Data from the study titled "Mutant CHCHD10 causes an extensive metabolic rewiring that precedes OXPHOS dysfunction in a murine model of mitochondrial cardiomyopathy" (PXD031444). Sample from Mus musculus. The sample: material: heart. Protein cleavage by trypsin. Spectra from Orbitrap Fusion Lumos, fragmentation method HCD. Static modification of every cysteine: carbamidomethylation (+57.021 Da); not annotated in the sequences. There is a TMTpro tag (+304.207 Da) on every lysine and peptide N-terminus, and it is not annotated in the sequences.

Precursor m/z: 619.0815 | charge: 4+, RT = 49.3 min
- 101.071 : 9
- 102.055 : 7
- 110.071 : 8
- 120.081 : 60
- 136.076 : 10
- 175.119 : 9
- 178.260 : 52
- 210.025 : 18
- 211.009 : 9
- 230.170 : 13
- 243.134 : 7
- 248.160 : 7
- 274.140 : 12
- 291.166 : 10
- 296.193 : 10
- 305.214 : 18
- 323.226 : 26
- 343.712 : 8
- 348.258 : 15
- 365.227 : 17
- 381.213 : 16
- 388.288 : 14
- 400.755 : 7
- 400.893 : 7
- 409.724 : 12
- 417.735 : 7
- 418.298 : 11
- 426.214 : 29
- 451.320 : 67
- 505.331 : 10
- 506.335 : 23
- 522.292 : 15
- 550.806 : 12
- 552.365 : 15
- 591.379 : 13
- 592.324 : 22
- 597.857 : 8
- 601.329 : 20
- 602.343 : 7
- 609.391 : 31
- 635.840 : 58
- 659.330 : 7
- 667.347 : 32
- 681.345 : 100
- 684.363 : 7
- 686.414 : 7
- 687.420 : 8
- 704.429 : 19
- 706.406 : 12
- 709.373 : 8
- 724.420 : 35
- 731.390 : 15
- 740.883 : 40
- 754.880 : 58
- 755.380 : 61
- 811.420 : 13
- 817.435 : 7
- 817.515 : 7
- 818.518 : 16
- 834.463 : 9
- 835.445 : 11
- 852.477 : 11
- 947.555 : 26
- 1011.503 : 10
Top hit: QEREPVGTCFLQDGTK
Confidence: 99%
Lower-ranked matches: none found
Chemical formula: C94[13C]14H175N25[15N]4O34S
Mass error: +1.7 ppm
Share of listed intensity explained: 52%
Bonds covered: 10 of 15
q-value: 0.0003
Residues whose order the peaks leave open: Q1-V6
Annotation: 681.345 = b9++, 451.320 = y1+, 755.380 = b10++ isotope, 120.081 = F immonium, 754.880 = b10++, 724.420 = y4+, 609.391 = y3+, 947.555 = y6-H2O+, 592.324 = b8-H2O++, 601.329 = b8++, 305.214 = intact tag, 522.292 = b6++, 552.365 = y2+, 591.379 = y3-H2O+, 811.420 = b11++, 706.406 = y4-H2O+, 550.806 = b7++, 852.477 = y5+, 835.445 = y5-NH3+, 296.193 = y3-H2O++, 101.071 = Q immonium, 834.463 = y5-H2O+, 102.055 = E immonium, 417.735 = y5-H2O++